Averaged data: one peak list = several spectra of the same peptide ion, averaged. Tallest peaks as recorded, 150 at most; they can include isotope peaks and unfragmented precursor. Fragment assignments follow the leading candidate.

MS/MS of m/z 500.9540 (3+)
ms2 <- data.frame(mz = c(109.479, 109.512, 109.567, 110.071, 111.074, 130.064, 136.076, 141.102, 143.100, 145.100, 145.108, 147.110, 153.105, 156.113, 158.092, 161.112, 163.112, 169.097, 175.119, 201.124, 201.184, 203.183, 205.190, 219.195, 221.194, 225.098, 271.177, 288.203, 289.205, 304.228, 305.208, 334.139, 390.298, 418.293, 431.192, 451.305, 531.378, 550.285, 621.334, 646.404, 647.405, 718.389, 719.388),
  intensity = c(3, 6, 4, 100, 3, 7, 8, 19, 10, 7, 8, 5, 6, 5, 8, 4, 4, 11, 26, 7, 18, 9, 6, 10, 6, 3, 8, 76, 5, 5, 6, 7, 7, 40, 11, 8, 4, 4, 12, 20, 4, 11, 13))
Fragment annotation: y1 175.119, y2 288.203, y5 621.334, y6 718.389, b1 418.293, b2 531.378, b3 646.404, y1-17 158.092, y2-17 271.177, a1 390.298, int. PA-28 141.102, int. PA 169.097, int. AFD 334.139, int. PAFD 431.192, Imm-H 110.071, whole tag 305.208, Imm-H+i 111.074, y2+i 289.205, b3+i 647.405
What it could be:
- [iTRAQ8plex]-LLDHPAFDLR	99%
PTMs: an iTRAQ 8-plex tag on the N-terminus | Calculated mass: 1499.8403 Da | Backbone bonds with an ion: 7 of 9 | Source protein: Puromycin-sensitive aminopeptidase (MPA1, Q8H0S9) | Position in protein: 781-790 | Organism: Arabidopsis thaliana

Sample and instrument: Organism(s): Arabidopsis thaliana. Fragmentation = HCD.